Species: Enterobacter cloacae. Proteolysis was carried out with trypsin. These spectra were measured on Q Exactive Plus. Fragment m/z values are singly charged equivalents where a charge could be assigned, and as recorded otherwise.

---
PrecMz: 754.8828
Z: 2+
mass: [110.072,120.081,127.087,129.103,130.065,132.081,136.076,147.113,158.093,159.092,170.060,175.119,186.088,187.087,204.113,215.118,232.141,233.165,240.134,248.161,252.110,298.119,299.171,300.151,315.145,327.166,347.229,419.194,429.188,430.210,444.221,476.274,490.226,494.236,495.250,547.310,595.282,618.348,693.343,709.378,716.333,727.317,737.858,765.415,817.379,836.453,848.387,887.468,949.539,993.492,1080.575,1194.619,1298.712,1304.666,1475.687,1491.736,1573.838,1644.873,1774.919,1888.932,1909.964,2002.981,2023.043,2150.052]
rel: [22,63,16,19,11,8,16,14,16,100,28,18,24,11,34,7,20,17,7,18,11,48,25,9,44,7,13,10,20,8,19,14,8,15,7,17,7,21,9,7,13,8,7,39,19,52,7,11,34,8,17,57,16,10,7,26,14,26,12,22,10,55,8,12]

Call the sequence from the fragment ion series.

Given a precursor m/z of 754.8828 and a charge of 2+, the neutral mass equals 1507.751 Da.

Reading from the C-terminal end, the y series starts at water plus a proton (19.018):
y1 147.113: +128.095 = K
y2 248.161: +101.048 = T
y3 347.229: +99.068 = V
y4 476.274: +129.045 = E
y5 547.310: +71.036 = A
y6 618.348: +71.038 = A
y7 765.415: +147.067 = F
y8 836.453: +71.038 = A
y9 949.539: +113.086 = L/I
y10 1080.575: +131.036 = M
y11 1194.619: +114.044 = N
MH+ exceeds the last y ion by 314.14, corresponding to possibly Q + W (order not shown)

b series, N-terminal end first, starting from the mass of a proton (1.007):
b2 315.145: +314.138 = possibly Q + W (order not shown)
b3 429.188: +114.043 = N

Sequence with mass gaps: {314.138}NMLAFAAEVTK. L stands for leucine or isoleucine, which have the same mass.

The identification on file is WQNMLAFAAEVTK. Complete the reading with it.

314.138 Da is WQ, whose residues add up to 314.138.
Total: 1507.749 Da calculated, 1507.751 Da from the precursor.

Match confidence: 99%
Peaks accounted for: y1 147.11, y2 248.16, y3 347.23, y4 476.27, y5 547.31, y6 618.35, y7 765.42, y8 836.45, y9 949.54, y10 1080.58, y11 1194.62, b2 315.15, b3 429.19, y1-H2O 129.10, y12-H2O 1304.67, b2-NH3 298.12, b6-NH3 727.32, internal-FAAE 419.19, internal-NMLA 430.21, immonium F 120.08, immonium W 159.09